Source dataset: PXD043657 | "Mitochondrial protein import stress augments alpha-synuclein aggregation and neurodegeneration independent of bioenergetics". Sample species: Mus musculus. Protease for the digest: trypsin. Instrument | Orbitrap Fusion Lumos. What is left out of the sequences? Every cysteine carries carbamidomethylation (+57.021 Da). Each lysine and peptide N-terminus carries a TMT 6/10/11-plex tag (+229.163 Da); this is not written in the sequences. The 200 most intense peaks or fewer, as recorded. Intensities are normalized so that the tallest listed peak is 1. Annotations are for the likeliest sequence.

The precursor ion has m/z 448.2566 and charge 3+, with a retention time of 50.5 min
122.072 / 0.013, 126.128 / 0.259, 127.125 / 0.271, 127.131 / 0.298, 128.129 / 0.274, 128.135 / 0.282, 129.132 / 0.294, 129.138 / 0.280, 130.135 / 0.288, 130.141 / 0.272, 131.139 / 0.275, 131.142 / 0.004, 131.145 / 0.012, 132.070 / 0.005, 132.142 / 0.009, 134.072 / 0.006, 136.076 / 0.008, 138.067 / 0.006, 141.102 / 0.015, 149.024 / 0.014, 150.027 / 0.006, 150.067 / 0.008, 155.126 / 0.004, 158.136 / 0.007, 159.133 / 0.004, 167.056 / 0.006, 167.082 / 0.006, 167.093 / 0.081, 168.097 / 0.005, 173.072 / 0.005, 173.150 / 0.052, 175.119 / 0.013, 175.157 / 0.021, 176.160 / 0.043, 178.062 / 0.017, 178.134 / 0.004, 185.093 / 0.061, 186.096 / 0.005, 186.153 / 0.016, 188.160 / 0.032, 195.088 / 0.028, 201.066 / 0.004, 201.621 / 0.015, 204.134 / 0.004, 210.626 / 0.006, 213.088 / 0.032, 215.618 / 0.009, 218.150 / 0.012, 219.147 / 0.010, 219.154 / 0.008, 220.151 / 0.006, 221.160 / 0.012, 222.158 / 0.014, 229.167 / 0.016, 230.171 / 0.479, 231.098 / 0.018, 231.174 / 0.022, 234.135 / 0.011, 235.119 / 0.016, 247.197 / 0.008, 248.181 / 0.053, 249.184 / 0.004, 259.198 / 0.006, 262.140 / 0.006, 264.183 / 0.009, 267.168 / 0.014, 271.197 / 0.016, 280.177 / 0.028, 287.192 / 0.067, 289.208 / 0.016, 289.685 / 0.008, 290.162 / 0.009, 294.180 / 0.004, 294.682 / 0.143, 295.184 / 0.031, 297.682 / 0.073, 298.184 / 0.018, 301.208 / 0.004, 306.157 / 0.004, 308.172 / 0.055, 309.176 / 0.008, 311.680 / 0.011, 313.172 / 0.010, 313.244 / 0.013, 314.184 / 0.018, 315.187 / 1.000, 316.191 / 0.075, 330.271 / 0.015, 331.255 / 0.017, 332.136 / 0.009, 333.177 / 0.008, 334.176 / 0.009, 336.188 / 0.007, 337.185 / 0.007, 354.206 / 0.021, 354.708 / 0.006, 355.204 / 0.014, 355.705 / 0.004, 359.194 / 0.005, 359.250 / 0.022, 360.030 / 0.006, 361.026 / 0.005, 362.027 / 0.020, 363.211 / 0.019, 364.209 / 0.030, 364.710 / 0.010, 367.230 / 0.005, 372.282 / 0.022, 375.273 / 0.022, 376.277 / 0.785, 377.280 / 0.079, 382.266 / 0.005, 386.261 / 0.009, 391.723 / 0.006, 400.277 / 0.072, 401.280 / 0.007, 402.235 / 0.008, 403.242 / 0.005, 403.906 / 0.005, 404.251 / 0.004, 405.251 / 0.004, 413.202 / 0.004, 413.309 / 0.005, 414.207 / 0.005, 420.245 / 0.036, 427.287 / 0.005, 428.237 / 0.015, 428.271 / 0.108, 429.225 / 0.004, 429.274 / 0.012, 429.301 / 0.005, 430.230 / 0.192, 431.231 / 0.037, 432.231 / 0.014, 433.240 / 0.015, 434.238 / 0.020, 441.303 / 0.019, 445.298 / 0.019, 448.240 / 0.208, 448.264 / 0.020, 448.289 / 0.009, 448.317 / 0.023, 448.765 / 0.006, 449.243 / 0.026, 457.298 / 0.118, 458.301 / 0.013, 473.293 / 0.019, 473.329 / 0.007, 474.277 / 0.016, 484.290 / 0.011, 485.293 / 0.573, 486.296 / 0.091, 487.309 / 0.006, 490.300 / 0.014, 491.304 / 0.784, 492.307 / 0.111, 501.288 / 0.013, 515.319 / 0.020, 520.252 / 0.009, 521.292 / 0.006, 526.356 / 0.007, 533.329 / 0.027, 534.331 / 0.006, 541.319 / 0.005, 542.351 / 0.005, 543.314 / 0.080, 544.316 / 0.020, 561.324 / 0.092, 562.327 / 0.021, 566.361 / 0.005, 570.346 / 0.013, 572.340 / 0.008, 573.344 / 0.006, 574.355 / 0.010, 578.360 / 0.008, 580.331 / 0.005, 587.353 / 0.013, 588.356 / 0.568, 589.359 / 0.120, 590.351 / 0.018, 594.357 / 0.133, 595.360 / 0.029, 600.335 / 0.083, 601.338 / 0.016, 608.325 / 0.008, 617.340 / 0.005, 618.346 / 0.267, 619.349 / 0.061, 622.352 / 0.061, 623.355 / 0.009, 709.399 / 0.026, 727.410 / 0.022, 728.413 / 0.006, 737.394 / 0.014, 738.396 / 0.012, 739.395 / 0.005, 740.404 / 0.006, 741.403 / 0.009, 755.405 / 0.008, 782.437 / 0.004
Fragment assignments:
376.277	y1
491.304	y2
588.356	y3
294.682	y3^2+
363.211	y4^2+
782.437	y5
391.723	y5^2+
561.324	b2
618.346	b3
755.405	b4
359.250	y1-17
473.293	y2-18
474.277	y2-17
570.346	y3-18
354.206	y4-18^2+
543.314	b2-18
600.335	b3-18
737.394	b4-18
420.245	a1
533.329	a2
590.351	a3
727.410	a4
167.093	int GH-28
185.093	int PD-28
195.088	int GH
213.088	int PD
235.119	int HP
308.172	int LGH
230.171	whole tag
126.128	tag reporter
127.125	tag reporter
127.131	tag reporter
128.129	tag reporter
128.135	tag reporter
129.132	tag reporter
129.138	tag reporter
130.135	tag reporter
130.141	tag reporter
131.139	tag reporter
131.142	tag reporter
131.145	tag reporter
168.097	int GH-28 iso1
186.096	int PD-28 iso1
231.174	whole tag iso1
295.184	y3^2+ iso1
309.176	int LGH iso1
354.708	y4-18^2+ iso1
377.280	y1 iso1
492.307	y2 iso1
534.331	a2 iso1
544.316	b2-18 iso1
562.327	b2 iso1
589.359	y3 iso1
601.338	b3-18 iso1
619.349	b3 iso1
728.413	a4 iso1
738.396	b4-18 iso1
739.395	b4-18 iso2
Peptide call: W(+31.99)LGHPDK [good]
Share of listed intensity explained: 63%; Bond coverage: 5 of 6; From protein: Myelin proteolipid protein (Plp1, P60202); Organism: Mus musculus; Precursor neutral mass: 1341.748 Da; Order not fixed by the main ion series: W1-L2